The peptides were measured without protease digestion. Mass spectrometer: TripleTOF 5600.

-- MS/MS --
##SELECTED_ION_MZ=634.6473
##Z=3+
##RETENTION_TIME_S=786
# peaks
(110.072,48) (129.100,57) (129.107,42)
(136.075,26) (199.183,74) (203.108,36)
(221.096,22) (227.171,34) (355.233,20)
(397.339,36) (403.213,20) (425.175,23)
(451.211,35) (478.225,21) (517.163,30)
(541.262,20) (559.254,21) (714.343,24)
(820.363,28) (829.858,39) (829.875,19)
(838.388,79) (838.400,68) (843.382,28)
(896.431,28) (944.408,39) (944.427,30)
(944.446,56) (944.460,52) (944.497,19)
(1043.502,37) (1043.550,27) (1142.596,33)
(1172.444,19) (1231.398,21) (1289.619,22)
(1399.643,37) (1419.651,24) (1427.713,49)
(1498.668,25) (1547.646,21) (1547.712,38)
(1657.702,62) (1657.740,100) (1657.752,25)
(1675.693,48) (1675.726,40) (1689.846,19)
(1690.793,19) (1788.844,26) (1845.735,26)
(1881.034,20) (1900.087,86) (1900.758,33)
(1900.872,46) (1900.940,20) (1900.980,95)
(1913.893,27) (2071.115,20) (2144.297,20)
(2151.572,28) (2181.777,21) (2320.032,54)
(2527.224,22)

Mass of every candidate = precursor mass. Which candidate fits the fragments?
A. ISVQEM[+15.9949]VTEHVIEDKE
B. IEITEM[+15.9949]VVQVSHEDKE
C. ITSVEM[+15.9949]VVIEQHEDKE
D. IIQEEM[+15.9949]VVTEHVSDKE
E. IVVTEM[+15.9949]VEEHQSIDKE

Answer: D
Compare the matched b and y ions: 1 for A, 2 for B, 1 for C, 13 for D and 1 for E.

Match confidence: almost certain, 99%
Peaks accounted for: [(110.072, "imm. H"), (199.183, "a2"), (227.171, "b2"), (355.233, "b3"), (478.225, "y4"), (559.254, "y5-H2O"), (714.343, "y6"), (829.858, "y14-NH3^2"), (838.388, "y14^2"), (843.382, "y7"), (944.427, "y8"), (1043.502, "y9"), (1142.596, "y10"), (1289.619, "y11"), (1547.712, "y13"), (1657.740, "y14-H2O"), (1675.726, "y14"), (1788.844, "y15")]